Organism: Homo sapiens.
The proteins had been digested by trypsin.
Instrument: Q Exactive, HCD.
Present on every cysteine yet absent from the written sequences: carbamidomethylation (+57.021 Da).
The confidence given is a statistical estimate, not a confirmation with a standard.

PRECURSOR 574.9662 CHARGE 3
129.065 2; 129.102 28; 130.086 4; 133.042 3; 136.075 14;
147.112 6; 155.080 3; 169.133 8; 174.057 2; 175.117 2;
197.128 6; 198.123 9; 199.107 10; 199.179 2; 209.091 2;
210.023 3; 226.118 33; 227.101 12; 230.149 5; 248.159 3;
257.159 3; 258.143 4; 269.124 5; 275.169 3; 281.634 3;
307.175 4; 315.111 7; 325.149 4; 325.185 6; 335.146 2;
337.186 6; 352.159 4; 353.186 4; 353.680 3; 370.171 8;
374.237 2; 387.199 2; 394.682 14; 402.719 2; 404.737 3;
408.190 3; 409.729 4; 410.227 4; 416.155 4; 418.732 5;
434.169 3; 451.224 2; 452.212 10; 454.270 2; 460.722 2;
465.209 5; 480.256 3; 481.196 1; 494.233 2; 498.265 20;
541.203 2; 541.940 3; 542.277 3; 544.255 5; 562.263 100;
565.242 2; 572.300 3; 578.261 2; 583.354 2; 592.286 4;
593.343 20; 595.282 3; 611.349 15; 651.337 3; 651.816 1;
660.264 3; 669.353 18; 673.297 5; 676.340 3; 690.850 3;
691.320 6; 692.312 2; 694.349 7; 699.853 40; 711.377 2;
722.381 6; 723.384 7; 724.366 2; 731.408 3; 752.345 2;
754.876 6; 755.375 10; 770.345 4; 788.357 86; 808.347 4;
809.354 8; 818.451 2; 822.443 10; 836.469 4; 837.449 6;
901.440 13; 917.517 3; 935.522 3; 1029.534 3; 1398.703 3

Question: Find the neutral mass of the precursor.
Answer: Mass (neutral) 1721.877 Da, computed as (m/z − 1.00728) × 3.

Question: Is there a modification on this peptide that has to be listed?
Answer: No, none to report.

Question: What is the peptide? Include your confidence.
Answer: VPQPGNTKIPEPGCTK
Match probability: 99%

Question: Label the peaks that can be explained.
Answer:
mz,ion
129.102,y1-H2O
130.086,y1-NH3
133.042,imm(C(cam))
147.112,y1
155.080,PG internal
169.133,a2
197.128,b2
198.123,PQ-CO internal
199.107,PE-CO internal
209.091,PE-H2O internal
226.118,PQ internal
227.101,PE internal
230.149,y2-H2O
248.159,y2
269.124,PGN internal
281.634,y5++
307.175,b3-H2O
315.111,PGC internal
325.185,b3
370.171,PGNT internal
394.682,y7++
402.719,b8-H2O++
408.190,y3
416.155,PGCT internal
451.224,y8++
465.209,y4
494.233,PQPGN internal
498.265,PGNTK internal
541.203,PEPGC internal
541.940,y15+++
542.277,y15+++ M+1
544.255,y5-H2O
562.263,y5
595.282,PQPGNT internal
611.349,PGNTKI internal
673.297,y6-H2O
676.340,b7-H2O
690.850,y13-H2O++
694.349,b7
699.853,y13++
754.876,y14-H2O++
755.375,y14-NH3++
770.345,y7-H2O
788.357,y7
822.443,b8
901.440,y8
917.517,b9-H2O
935.522,b9
1029.534,y9
1398.703,y13